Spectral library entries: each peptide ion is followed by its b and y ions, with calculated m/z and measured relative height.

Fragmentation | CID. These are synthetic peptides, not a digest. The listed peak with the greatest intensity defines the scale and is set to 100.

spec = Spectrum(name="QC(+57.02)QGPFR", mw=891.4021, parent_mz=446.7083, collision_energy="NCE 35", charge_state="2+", mz=[175.119,289.096,302.664,322.187,382.679,417.155,419.240,474.177,476.262,571.229,604.320,718.298,764.351], rel=[20,13,10,5,3,4,50,1,100,1,33,3,2], ion=["y1","b2","y5++","y2","y6++","b3","y3","b4","y4","b5","y5","b6","y6"])

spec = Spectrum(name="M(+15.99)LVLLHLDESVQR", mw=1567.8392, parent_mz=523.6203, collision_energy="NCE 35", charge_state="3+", mz=[152.092,175.119,201.627,245.143,261.127,303.178,309.664,360.195,362.215,367.177,402.246,418.757,423.719,473.279,476.270,489.278,492.249,540.792,548.791,584.308,586.363,605.333,618.321,633.842,654.867,711.409,723.422,733.348,836.506,846.432,951.533,983.490,1080.576,1096.575,1167.608,1209.659,1266.676], rel=[1,1,1,1,14,4,1,17,5,1,4,2,2,3,4,7,13,3,24,2,2,53,7,1,100,10,2,11,1,9,1,1,1,1,1,1,1], ion=["y2++","y1","y3++","y4++","b2","y2","y5++","b3","b6++","y6++","y3","b7++","y7++","b4","b8++","y4","y8++","b9++","y9++","b10++","b5","y10++","y5","b11++","y11++","y12++","b6","y6","b7","y7","b8","y8","b9","y9","b10","y10","b11"])

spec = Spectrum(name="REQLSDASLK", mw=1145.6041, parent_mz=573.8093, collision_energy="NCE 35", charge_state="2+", mz=[260.197,267.150,286.151,307.666,347.229,365.180,367.208,400.698,414.210,418.266,431.237,444.215,527.294,533.293,614.326,620.325,729.353,733.409,800.390,861.468,887.422,990.510,1000.506], rel=[8,1,2,1,6,1,1,14,2,61,1,3,6,2,5,3,100,1,13,2,30,3,40], ion=["y2","y5++","b2","b5++","y3","b6++","y7++","b7++","b3","y4","y8++","b8++","b4","y5","b5","y6","b6","y7","b7","y8","b8","y9","b9"])

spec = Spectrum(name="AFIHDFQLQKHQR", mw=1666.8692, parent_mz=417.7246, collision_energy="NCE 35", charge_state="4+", mz=[147.417,175.119,190.115,219.113,220.622,235.132,270.496,284.669,292.645,303.178,313.182,332.197,348.699,362.205,366.179,400.548,405.241,430.208,440.236,446.234,455.907,469.256,469.270,483.928,498.593,532.951,542.804,550.780,568.331,584.283,600.318,668.847,683.357,696.390,731.351,747.386,809.474,859.410,937.533,972.494,1084.601,1100.552], rel=[1,1,1,5,2,1,1,1,1,1,1,1,1,4,1,5,5,1,2,14,1,3,3,100,1,23,2,1,1,2,5,3,1,1,1,1,1,1,1,1,1,1], ion=["y3+++","y1","y4+++","b2","y3++","b4++","y6+++","y4++","b5++","y2","y7+++","b3","y5++","y8+++","b6++","y9+++","y6++","b7++","y3","y10+++","b11+++","b4","y7++","y11+++","b12+++","y12+++","y8++","b9++","y4","b5","y9++","y10++","b11++","y5","b6","b12++","y6","b7","y7","b8","y8","b9"])

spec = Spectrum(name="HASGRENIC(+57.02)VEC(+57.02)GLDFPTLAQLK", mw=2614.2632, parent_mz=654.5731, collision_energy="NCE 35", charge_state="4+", mz=[209.103,213.438,230.150,255.133,260.197,289.147,296.135,337.216,342.491,353.157,376.675,385.742,388.255,418.528,433.217,459.276,459.293,490.879,509.258,513.233,516.790,528.573,562.767,572.377,573.332,601.843,615.938,627.288,638.300,648.289,673.424,681.858,681.972,707.304,735.814,743.346,746.379,752.343,755.045,770.477,786.032,792.356,795.913,823.727,826.742,849.870,865.427,875.929,917.545,923.404,932.471,971.930,989.492,1022.454,1025.458,1032.572,1054.014,1078.996,1114.515,1124.527,1132.064,1145.656,1160.575,1178.544,1202.678,1253.569,1698.732], rel=[1,1,1,1,1,1,1,1,1,1,3,30,4,1,3,25,25,4,1,3,3,9,11,5,2,2,9,21,4,2,9,3,3,10,37,8,1,8,1,57,5,20,1,9,1,100,1,2,6,44,1,1,1,1,1,8,2,1,1,1,1,1,1,1,1,1,1], ion=["b2","b6+++","y4++","b5++","y2","b8+++","b3","y6++","b9+++","b4","b7++","y7++","y3","b11+++","b8++","y8++","y4","b13+++","b5","b9++","y9++","b14+++","b10++","y5","y10++","y11++","b16+++","b11++","b6","b17+++","y6","y12++","b18+++","b12++","b13++","b20+++","y13++","b7","y19+++","y7","b21+++","b14++","y14++","b22+++","y22+++","b15++","b8","y15++","y8","b16++","y16++","b17++","y17++","b18++","b9","y9","y18++","b19++","b20++","b10","y19++","y10","y20++","b21++","y11","b11","b15"])